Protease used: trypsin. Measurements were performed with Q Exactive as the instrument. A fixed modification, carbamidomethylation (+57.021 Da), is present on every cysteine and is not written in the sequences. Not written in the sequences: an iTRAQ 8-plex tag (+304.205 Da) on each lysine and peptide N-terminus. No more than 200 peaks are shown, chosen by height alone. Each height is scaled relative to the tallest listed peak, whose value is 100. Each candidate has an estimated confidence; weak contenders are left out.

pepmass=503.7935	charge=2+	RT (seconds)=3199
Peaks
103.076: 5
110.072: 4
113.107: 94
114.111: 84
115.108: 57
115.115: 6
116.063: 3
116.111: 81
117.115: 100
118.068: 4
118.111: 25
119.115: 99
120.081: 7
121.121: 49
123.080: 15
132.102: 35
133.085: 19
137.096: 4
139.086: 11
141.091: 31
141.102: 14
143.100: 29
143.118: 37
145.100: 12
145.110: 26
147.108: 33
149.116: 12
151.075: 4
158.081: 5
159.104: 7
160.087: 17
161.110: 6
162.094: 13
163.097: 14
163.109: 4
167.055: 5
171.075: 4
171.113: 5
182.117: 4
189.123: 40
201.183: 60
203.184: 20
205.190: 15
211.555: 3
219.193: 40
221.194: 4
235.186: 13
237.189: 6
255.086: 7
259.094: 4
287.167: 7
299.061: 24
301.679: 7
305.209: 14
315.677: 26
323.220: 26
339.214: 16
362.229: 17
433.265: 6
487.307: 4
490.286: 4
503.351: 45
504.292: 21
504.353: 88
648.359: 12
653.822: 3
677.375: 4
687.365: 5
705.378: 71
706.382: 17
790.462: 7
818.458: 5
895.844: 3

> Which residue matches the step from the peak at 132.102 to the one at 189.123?
The separation is 57.021, consistent with glycine (G) at residue mass 57.021.

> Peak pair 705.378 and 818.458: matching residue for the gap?
That is a gap of 113.080, so it matches leucine or isoleucine (L/I) (residue mass 113.084).

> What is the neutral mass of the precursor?
Taking the proton mass 1.00728 off the m/z and then multiplying by 2 gives 1005.572 Da.

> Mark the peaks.
132.10: y1 +L
189.12: y2 +G
362.23: b1 +G
433.27: b2 +A
490.29: b3 +G
648.36: b5 +TG
705.38: b6 +G
818.46: b7 +L
171.11: y2-H2O
687.37: b6-H2O
790.46: a7
305.21: whole tag
113.11: reporter ion
114.11: reporter ion
115.11: reporter ion
115.12: reporter ion
116.11: reporter ion
117.12: reporter ion
118.11: reporter ion
119.12: reporter ion
121.12: reporter ion
706.38: b6 isotope

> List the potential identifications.
GAGTGGLGL
Confidence: 99%

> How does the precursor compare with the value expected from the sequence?
The expected m/z is 503.7954, making the error -3.7 ppm.